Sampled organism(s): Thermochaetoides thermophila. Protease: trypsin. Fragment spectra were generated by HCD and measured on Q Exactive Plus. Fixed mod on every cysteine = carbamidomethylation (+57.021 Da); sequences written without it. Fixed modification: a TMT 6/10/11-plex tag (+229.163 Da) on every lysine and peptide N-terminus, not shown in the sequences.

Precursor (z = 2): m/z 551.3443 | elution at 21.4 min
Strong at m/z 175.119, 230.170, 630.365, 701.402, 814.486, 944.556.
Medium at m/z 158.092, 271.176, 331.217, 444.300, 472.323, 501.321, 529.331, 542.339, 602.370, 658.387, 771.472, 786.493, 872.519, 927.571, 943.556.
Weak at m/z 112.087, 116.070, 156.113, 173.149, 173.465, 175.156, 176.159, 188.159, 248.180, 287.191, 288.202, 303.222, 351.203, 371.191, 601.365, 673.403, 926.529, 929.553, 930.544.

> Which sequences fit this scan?
TLGEAILR [99%]

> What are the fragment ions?
y(1) = 175.12, y(2) = 288.20, y(4) = 472.32, y(5) = 601.37, y(6) = 658.39, y(7) = 771.47, b(1) = 331.22, b(2) = 444.30, b(3) = 501.32, b(4) = 630.37, b(5) = 701.40, b(6) = 814.49, b(7) = 927.57, y(1)-NH3 = 158.09, y(2)-NH3 = 271.18, a(1) = 303.22, a(4) = 602.37, a(5) = 673.40, a(6) = 786.49, precursor-H2O++ = 542.34, int(LGEA) = 371.19, Imm-R-NH3 = 112.09, cleaved tag = 230.17

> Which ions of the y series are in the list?
y1, y2, y4, y5, y6 and y7.

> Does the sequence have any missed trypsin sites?
No site was missed.